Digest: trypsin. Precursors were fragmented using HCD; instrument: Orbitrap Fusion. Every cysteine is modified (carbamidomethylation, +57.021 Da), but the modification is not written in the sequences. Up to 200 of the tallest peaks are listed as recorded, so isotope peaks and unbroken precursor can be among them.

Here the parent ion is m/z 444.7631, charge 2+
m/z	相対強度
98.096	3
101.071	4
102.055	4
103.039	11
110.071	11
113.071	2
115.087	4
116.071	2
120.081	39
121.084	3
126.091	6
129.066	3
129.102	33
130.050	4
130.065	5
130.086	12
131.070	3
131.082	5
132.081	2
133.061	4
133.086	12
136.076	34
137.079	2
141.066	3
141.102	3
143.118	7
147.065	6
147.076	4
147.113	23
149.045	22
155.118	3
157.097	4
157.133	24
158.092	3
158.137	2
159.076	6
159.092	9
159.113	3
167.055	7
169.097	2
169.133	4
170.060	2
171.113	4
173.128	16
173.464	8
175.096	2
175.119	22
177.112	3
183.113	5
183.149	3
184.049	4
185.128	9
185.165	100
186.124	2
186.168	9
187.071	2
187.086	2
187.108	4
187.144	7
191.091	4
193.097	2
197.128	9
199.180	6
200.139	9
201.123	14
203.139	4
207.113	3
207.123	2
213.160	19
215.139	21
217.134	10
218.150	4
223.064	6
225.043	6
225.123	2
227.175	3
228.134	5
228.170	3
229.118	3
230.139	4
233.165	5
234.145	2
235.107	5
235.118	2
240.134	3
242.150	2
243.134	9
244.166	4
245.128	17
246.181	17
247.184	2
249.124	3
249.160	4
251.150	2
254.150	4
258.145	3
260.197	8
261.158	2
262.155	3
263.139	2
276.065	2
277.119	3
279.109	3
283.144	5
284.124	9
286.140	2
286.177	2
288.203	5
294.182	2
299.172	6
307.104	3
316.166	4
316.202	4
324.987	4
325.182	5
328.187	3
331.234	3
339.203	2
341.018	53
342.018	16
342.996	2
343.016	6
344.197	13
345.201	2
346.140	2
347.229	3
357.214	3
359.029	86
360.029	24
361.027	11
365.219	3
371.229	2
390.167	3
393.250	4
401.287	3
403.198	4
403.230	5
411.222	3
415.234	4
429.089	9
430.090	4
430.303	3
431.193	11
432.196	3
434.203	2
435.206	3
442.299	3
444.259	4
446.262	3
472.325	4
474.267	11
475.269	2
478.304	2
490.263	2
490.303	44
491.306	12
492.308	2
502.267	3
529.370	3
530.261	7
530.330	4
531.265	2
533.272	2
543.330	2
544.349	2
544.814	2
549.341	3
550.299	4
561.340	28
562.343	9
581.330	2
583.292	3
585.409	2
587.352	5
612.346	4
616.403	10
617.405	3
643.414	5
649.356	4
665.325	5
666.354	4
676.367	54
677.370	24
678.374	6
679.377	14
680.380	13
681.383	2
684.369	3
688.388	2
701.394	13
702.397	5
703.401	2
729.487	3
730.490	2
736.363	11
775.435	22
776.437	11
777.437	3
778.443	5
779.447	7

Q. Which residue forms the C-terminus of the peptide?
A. Lysine (K).

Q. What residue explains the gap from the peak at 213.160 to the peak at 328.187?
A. With a residue mass of 115.027, aspartate (D) matches the gap of 115.027.

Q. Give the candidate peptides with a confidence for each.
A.
  IVDAPFVK (0.99)

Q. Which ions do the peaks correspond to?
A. 185.165 -> a2; 676.367 -> y6; 490.303 -> y4; 120.081 -> imm F; 129.102 -> y1-18; 561.340 -> y5; 677.370 -> y6 13C; 147.113 -> y1; 775.435 -> y7; 213.160 -> b2; 246.181 -> y2; 344.197 -> int. PFV; 491.306 -> y4 13C; 130.086 -> y1-17; 431.193 -> int. DAPF; 776.437 -> y7 13C; 186.168 -> a2 13C; 562.343 -> y5 13C; 284.124 -> int. DAP; 678.374 -> y6 13C2; 316.166 -> int. APF; 393.250 -> y3; 415.234 -> int. APFV; 121.084 -> imm F 13C; 228.170 -> y2-18; 777.437 -> y7 13C2; 432.196 -> int. DAPF 13C; 328.187 -> b3; 345.201 -> int. PFV 13C; 492.308 -> y4 13C2; 247.184 -> y2 13C; 286.140 -> int. VDA

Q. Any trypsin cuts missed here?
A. Zero.